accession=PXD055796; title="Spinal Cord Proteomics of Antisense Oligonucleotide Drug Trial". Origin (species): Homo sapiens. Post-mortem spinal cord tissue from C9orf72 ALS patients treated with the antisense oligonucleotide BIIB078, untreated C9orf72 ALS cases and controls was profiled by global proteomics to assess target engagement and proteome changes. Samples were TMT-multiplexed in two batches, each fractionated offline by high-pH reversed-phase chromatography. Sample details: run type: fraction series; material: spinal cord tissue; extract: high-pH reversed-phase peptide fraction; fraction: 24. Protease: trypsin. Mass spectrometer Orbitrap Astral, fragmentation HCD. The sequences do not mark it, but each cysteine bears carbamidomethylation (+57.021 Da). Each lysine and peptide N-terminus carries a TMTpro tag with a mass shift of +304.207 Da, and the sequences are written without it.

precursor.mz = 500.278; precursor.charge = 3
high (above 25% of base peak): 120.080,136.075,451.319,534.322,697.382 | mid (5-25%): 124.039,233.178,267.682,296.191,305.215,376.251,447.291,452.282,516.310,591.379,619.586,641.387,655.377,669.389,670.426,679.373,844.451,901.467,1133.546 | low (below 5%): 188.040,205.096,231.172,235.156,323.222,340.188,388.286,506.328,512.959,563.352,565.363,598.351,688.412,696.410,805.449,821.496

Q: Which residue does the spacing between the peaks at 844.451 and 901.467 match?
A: The residue matching the gap of 57.016 is glycine (G), residue mass 57.021.

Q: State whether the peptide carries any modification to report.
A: Reportable modification: yes; oxidation on M7.

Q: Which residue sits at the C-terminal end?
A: Lysine, K.

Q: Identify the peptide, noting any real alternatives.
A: AASYFGM[Oxidation]K - 0.99

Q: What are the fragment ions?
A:
451.319  y1
598.351  y2
655.377  y3
376.251  b1
447.291  b2
534.322  b3
697.382  b4
844.451  b5
901.467  b6
591.379  y3-CH4SO
516.310  b3-H2O
679.373  b4-H2O
506.328  a3
669.389  a4
205.096  int FG
120.080  imm(F)
136.075  imm(Y)
305.215  whole tag

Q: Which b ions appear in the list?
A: b1, b2, b3, b4, b5 and b6.